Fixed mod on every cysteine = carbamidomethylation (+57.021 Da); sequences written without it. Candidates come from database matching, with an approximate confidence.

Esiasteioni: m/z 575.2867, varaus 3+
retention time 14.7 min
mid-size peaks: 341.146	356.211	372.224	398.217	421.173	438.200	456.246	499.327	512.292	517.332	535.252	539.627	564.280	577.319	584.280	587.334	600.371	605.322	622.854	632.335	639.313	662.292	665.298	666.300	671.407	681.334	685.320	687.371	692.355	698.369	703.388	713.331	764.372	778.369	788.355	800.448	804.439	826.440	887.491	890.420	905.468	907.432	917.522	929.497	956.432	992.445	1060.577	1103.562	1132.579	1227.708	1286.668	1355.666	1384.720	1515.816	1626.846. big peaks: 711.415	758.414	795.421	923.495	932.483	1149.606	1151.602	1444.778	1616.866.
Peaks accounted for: y11 (1132.579) | y14^2 (692.355) | b4 (341.146) | b5 (438.200) | b6 (535.252)
Shortlist: {"GEPGPPGPEGGRGDFGLK": "60%", "other": "40%"}

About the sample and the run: Sample organism: Mus musculus. Conditions of this sample: extract: BONCAT-labelled protein enrichment (DBCO beads). Digest: trypsin. MS used: timsTOF Pro.